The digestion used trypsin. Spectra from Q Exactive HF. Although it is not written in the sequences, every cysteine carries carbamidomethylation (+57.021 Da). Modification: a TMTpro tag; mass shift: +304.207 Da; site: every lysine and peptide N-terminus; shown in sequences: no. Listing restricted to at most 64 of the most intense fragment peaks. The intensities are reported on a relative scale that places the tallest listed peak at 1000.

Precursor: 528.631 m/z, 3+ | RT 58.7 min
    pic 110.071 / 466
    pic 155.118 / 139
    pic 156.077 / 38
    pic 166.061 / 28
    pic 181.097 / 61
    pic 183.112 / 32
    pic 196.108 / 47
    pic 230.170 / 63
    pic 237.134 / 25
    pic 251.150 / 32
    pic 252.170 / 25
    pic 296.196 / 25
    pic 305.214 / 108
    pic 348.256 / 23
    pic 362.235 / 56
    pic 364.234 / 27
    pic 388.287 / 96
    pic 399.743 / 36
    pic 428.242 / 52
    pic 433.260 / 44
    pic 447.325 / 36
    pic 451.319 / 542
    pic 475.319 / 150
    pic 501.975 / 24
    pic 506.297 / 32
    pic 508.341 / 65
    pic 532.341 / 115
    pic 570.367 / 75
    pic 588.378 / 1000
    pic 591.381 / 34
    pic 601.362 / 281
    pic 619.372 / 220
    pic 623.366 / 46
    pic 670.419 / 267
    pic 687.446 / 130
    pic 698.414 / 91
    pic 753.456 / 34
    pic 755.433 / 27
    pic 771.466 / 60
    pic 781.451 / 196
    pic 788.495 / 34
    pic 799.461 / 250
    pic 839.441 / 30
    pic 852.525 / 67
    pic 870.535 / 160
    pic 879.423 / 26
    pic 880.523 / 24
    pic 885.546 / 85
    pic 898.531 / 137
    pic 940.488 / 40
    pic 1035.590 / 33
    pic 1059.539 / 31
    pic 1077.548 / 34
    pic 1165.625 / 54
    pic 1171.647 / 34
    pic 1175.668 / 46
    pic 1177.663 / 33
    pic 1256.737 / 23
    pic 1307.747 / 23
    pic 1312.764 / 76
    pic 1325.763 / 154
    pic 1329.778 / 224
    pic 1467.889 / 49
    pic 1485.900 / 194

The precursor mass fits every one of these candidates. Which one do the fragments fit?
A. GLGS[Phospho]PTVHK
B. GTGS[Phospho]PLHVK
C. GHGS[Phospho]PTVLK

A

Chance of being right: 0.99
Fragment annotation: 451.32 y1, 588.38 y2, 687.45 y3, 788.50 y4, 885.55 y5, 362.24 b1, 475.32 b2, 532.34 b3, 570.37 y2-H2O, 670.42 y3-NH3, 771.47 y4-NH3, 506.30 y7-H3PO4++, 601.36 b4-H3PO4, 698.41 b5-H3PO4, 799.46 b6-H3PO4, 879.42 b6-H2O, 898.53 b7-H3PO4, 1035.59 b8-H3PO4, 447.33 a2, 237.13 internal-VH, 110.07 immonium H, 305.21 tag ion